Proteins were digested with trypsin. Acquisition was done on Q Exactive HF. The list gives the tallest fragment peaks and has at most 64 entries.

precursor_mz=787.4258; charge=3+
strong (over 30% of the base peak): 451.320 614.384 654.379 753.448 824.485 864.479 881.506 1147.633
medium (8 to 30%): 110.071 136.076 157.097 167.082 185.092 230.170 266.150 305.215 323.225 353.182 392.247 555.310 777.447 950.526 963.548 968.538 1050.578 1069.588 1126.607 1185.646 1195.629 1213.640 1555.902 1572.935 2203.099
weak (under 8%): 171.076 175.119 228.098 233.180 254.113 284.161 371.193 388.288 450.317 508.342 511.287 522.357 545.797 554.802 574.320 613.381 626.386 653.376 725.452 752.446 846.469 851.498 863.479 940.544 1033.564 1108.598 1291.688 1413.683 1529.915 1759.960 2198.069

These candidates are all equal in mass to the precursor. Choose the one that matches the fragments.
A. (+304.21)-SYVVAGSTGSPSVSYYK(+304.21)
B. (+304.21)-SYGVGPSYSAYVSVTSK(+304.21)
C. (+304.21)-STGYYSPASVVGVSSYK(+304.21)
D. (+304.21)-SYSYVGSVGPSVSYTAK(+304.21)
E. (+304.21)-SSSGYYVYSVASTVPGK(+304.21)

Pick A, (+304.21)-SYVVAGSTGSPSVSYYK(+304.21). Series b and y, matched ions: 19 for A, 3 for B, 3 for C, 4 for D and 3 for E.

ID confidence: high, 99%
Identified fragments:
136.076 → Y immonium
157.097 → internal SP-CO
167.082 → internal SP-H2O
185.092 → internal SP
266.150 → internal PSV-H2O
284.161 → internal PSV
305.215 → tag ion
371.193 → internal SPSV
392.247 → b_1
451.320 → y_1
555.310 → b_2
574.320 → y_7(2+)
614.384 → y_2
626.386 → a_3
654.379 → b_3
725.452 → a_4
753.448 → b_4
777.447 → y_3
824.485 → b_5
846.469 → y_4-H2O
864.479 → y_4
881.506 → b_6
940.544 → a_7
950.526 → b_7-H2O
963.548 → y_5
968.538 → b_7
1050.578 → y_6
1069.588 → b_8
1108.598 → b_9-H2O
1126.607 → b_9
1147.633 → y_7
1185.646 → a_10
1195.629 → b_10-H2O
1213.640 → b_10
1291.688 → y_9